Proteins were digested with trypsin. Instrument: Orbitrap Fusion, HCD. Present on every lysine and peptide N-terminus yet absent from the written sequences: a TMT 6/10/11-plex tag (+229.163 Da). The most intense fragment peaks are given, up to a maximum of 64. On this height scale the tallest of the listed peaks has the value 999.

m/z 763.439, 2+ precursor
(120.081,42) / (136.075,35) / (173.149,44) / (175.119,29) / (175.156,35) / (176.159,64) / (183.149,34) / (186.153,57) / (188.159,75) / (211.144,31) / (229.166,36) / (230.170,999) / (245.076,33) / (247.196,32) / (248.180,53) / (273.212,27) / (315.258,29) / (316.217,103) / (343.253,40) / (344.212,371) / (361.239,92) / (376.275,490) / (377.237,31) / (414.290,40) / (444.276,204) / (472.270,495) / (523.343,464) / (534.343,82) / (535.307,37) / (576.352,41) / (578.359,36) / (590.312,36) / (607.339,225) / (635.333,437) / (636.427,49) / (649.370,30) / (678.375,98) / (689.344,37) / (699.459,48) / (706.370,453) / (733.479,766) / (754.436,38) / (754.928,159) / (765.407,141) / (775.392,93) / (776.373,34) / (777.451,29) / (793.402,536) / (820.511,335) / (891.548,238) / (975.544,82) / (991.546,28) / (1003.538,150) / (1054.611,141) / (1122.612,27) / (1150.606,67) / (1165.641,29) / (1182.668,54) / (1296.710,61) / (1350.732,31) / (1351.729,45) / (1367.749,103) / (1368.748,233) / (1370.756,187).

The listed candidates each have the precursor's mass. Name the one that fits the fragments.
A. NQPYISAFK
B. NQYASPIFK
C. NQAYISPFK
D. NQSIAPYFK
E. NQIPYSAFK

(B)
Per candidate, the matched b and y ions number 8 for A, 15 for B, 10 for C, 8 for D and 8 for E.

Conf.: 99%
Annotated peaks: 376.275 y1; 523.343 y2; 636.427 y3; 733.479 y4; 820.511 y5; 891.548 y6; 1054.611 y7; 1182.668 y8; 344.212 b1; 472.270 b2; 635.333 b3; 706.370 b4; 793.402 b5; 1003.538 b7; 1150.606 b8; 1165.641 y8-NH3; 689.344 b4-NH3; 775.392 b5-H2O; 776.373 b5-NH3; 316.217 a1; 444.276 a2; 607.339 a3; 678.375 a4; 765.407 a5; 975.544 a7; 1122.612 a8; 754.436 precursor-H2O++; 754.928 precursor-NH3++; 183.149 int. PI-CO; 211.144 int. PI; 120.081 imm F; 136.075 imm Y; 230.170 intact tag